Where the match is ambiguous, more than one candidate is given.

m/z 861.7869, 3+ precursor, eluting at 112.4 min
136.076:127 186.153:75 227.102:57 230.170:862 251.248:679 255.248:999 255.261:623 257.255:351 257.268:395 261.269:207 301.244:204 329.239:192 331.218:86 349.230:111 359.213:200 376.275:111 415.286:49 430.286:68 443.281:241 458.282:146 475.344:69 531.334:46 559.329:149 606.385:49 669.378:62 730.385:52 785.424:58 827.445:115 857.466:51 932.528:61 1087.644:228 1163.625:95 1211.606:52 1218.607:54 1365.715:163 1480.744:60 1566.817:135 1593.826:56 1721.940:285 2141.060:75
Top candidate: [TMT6plex]-VNPETGYIDYDK[TMT6plex]LQENAR
Confidence in the match: very high
Precursor mass error: +0.2 ppm
Matched intensity: 33%
Cleavages seen: 9 of 17
Protein match: Serine hydroxymethyltransferase (A0A3Q2EBC7)
Location: 173-190
Protein's organism: Cyprinodon variegatus
Observed mass: 2582.339 Da
Marked peaks: tag ion = 230.170 | b(2) = 443.281 | y(7) = 1087.644 | a(1) = 301.244 | b(1) = 329.239 | y(9) = 1365.715 | imm(Y) = 136.076 | b(6) = 827.445 | y(16) = 2141.060 | b(4) = 669.378 | y(10) = 1480.744 | y(11) = 1593.826 | b(9) = 1218.607 | y(6) = 730.385 | a(2) = 415.286

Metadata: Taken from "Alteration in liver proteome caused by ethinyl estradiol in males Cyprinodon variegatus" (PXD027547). Organism(s): Cyprinodon variegatus. Sample conditions: run type: fraction series; material: liver; sex: male; TMT mix: 5 ethinyl estradiol 100 ng/L pools and 5 solvent control (DMSO) pools; time: 7 days exposure. Cleaved with trypsin. MS/MS acquired on LTQ Orbitrap Elite.